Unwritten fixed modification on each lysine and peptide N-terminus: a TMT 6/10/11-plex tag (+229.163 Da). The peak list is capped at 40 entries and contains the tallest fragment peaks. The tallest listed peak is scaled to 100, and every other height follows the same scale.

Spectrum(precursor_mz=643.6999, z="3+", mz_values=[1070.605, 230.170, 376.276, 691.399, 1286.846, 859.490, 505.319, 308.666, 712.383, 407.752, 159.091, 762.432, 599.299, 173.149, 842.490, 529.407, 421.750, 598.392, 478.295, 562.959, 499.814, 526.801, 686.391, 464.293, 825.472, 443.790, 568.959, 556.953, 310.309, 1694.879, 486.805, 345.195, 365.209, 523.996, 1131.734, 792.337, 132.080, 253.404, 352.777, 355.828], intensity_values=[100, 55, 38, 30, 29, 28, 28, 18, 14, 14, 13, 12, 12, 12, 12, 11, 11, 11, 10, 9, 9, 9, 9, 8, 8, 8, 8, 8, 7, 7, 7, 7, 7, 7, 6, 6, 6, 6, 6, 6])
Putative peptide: DRDLLLDPAWEK - high
Molecular formula: C82[13C]8H143N19[15N]2O25 | Calculated mass: 1928.0773 Da | Error: +0.3 ppm | Share of listed intensity explained: 67% | Cleavages seen: 10 of 11 | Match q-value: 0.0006 | Termini: one end was not made by the enzyme | Order taken from the database: R2-D3
Fragment assignments: 376.28 is y1 | 505.32 is y2 | 691.40 is y3 | 762.43 is y4 | 859.49 is y5 | 345.20 is b1 | 308.67 is b3++ | 365.21 is b4++ | 842.49 is b5 | 421.75 is b5++ | 478.30 is b6++ | 1070.61 is b7 | 599.30 is b3-NH3 | 712.38 is b4-NH3 | 825.47 is b5-NH3 | 526.80 is b7-H2O++ | 159.09 is imm(W) | 230.17 is whole tag

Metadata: Source organism: Canis lupus familiaris. Sample conditions: strain: MDCK-II. Protease: trypsin. Recorded on Orbitrap Fusion Lumos.